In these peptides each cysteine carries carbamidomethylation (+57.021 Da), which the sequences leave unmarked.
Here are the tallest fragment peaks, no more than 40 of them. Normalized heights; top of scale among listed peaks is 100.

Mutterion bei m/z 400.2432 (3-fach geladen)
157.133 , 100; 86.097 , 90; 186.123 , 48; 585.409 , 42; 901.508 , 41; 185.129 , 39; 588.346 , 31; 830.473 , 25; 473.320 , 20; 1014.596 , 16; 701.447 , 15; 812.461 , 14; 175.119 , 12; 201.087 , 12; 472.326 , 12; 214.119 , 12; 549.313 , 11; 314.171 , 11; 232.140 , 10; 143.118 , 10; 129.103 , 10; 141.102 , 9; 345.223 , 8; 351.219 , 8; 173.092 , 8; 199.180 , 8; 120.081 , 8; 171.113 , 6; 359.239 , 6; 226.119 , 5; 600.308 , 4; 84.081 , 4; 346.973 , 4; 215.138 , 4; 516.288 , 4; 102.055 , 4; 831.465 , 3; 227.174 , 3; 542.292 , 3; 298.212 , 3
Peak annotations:
mz,ion
175.119,y(1)
232.140,y(2)
345.223,y(3)
473.320,y(4)
588.346,y(5)
351.219,y(6)^2
830.473,y(7)
901.508,y(8)
1014.596,y(9)
185.129,b(2)
298.212,b(3)
812.461,y(7)-18
157.133,a(2)
143.118,IG-28 internal
171.113,IG internal
173.092,AE-28 internal
199.180,LL-28 internal
201.087,AE internal
227.174,LL internal
314.171,LAE internal
84.081,immonium K-17
86.097,immonium L/I
102.055,immonium E
Proposed sequence: ALLAEIDKIGR, probability 99%
Mods: none
Chemical formula: C53H95N15O16
Calculated mass: 1197.7081 Da
Cleavages seen: 9 of 10
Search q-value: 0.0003
Observed mass: 1197.708 Da
Order not shown by the fragments: A1-L2

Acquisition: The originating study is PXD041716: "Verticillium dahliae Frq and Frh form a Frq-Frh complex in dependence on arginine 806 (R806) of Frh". Organism(s): Verticillium dahliae JR2. The study tests whether the clock proteins Frq and Frh of the plant pathogenic fungus Verticillium dahliae form a complex, and whether this depends on arginine 806 of Frh. GFP pull-downs from strains expressing Frh-GFP or Frh(R806H)-GFP were compared with a wild-type control carrying free GFP, in three biological replicates. The sample: strain: JR2; material: mycelium; medium: simulated xylem medium; time: 2 days; extract: GFP pull-down eluate. Digested with trypsin. Acquisition instrument: Q Exactive HF. The software merged each recognised isotope cluster into one peak at charge 1.